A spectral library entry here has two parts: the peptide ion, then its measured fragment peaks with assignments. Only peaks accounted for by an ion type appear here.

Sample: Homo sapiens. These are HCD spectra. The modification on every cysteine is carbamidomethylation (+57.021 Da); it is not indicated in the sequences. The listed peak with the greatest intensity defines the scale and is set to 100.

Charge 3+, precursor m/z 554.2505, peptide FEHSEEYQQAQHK
110.072 : 22 = immonium H
120.081 : 51 = immonium F
129.102 : 19 = y_1-H2O
130.086 : 12 = y_1-NH3
136.076 : 100 = immonium Y
147.112 : 19 = y_1
217.082 : 4 = int SE
225.099 : 4 = int HS
249.099 : 5 = int EH-H2O
249.123 : 30 = a_2
266.161 : 11 = y_2-H2O
267.110 : 3 = int EH
277.119 : 16 = b_2
284.172 : 15 = y_2
292.128 : 5 = int YQ
394.219 : 4 = y_3-H2O
395.206 : 3 = y_3-NH3
412.229 : 4 = y_3
414.178 : 13 = b_3
483.194 : 5 = b_4-H2O
483.268 : 32 = y_4
548.573 : 3 = precursor-NH3+++
594.302 : 20 = y_5-NH3
611.328 : 27 = y_5
630.250 : 5 = b_5
692.814 : 12 = y_11++
722.360 : 20 = y_6-NH3
739.391 : 6 = y_6
741.280 : 4 = b_6-H2O
759.295 : 29 = b_6
922.362 : 15 = b_7
Posterior probability: 99%

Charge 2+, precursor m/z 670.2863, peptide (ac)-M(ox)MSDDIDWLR
104.053 : 20 = immonium M
159.092 : 3 = immonium W
162.058 : 5 = a_1
175.119 : 37 = y_1
190.053 : 100 = b_1
191.085 : 5 = int MS-CO
219.079 : 3 = int MS
257.093 : 5 = b_2-CH4SO
288.203 : 14 = y_2
318.095 : 4 = int SDD
321.092 : 16 = b_2
449.134 : 5 = int MSDD
474.283 : 50 = y_3
589.307 : 24 = y_4
702.392 : 23 = y_5
817.412 : 24 = y_6
932.450 : 28 = y_7
1019.479 : 45 = y_8
1150.519 : 40 = y_9
Posterior probability: 98%

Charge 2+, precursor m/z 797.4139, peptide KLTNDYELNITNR
112.087 : 3 = immonium R-NH3
157.109 : 2 = y_1-H2O
158.092 : 4 = y_1-NH3
175.119 : 65 = y_1
216.098 : 8 = int TN
224.177 : 7 = b_2-H2O
225.160 : 3 = b_2-NH3
228.134 : 5 = int LN
242.186 : 18 = b_2
289.163 : 4 = y_2
331.125 : 8 = int TND
343.234 : 8 = b_3
390.209 : 26 = y_3
440.250 : 8 = b_4-NH3
444.210 : 3 = int LTND
503.294 : 11 = y_4
537.270 : 3 = b_9-H2O++
554.295 : 4 = b_5-H2O
555.276 : 11 = b_5-NH3
572.303 : 18 = b_5
617.338 : 28 = y_5
730.420 : 39 = y_6
788.906 : 39 = precursor-NH3++
842.442 : 3 = y_7-NH3
859.461 : 41 = y_7
864.416 : 4 = b_7
977.489 : 3 = b_8
1022.527 : 70 = y_8
1137.552 : 28 = y_9
1251.589 : 42 = y_10
1334.631 : 9 = y_11-H2O
1335.629 : 12 = y_11-NH3
1352.644 : 100 = y_11
1465.727 : 39 = y_12
Posterior probability: 99%

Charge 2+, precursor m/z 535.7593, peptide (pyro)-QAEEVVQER
155.081 : 9 = a_2
158.092 : 1 = y_1-NH3
175.119 : 20 = y_1
183.076 : 16 = b_2
228.134 : 3 = int VQ
241.081 : 32 = int EE-H2O
259.092 : 32 = int EE
284.124 : 6 = a_3
287.133 : 1 = y_2-NH3
304.161 : 16 = y_2
312.119 : 28 = b_3
340.149 : 5 = int EEV-H2O
358.160 : 4 = int EEV
413.165 : 4 = a_4
414.209 : 4 = y_3-H2O
415.191 : 5 = y_3-NH3
423.152 : 7 = b_4-H2O
432.220 : 52 = y_3
441.161 : 40 = b_4
512.233 : 4 = a_5
514.261 : 4 = y_4-NH3
522.221 : 2 = b_5-H2O
531.288 : 100 = y_4
540.229 : 8 = b_5
630.357 : 45 = y_5
741.390 : 4 = y_6-H2O
759.396 : 18 = y_6
Posterior probability: 99%